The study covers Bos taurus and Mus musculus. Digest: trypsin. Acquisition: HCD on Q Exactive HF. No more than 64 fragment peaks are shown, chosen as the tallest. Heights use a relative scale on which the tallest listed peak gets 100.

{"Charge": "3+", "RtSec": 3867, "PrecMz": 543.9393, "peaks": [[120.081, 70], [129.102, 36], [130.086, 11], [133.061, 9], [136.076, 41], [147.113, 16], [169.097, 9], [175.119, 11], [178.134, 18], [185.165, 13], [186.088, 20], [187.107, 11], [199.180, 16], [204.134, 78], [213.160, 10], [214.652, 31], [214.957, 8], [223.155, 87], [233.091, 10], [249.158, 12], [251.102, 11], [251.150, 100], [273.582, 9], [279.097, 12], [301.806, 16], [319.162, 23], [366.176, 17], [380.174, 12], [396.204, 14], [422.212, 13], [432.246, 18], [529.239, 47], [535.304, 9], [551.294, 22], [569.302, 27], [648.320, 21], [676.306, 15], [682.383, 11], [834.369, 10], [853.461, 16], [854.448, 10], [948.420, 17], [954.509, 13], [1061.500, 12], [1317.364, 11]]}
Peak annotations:
| m/z | ion |
|---|---|
| 147.11 | y1 |
| 204.13 | y2 |
| 319.16 | y3 |
| 432.25 | y4 |
| 569.30 | y5 |
| 682.38 | y6 |
| 853.46 | y8 |
| 954.51 | y9 |
| 551.29 | y10²⁺ |
| 251.15 | b2 |
| 529.24 | b4 |
| 676.31 | b5 |
| 834.37 | b7 |
| 948.42 | b8 |
| 1061.50 | b9 |
| 129.10 | y1-H2O |
| 130.09 | y1-NH3 |
| 187.11 | y2-NH3 |
| 396.20 | b3-H2O |
| 380.17 | b6-H2O²⁺ |
| 223.16 | a2 |
| 251.10 | int(YD-CO) |
| 279.10 | int(YD) |
| 366.18 | int(HLD) |
| 422.21 | int(GNLH) |
| 120.08 | imm. F |
| 136.08 | imm. Y |
Top candidate: HLYDFTGNLHLDGK
Match confidence: confident, 99%
Modifications: none
Formula: C74H108N20O22
Calculated monoisotopic mass: 1628.7947 Da
Matched intensity: 76%
Bonds covered: 11 of 13
Protein match: Phospholipid-transporting ATPase IB (Atp8a2, P98200)
Protein positions: 206-219
Taxon: Mus musculus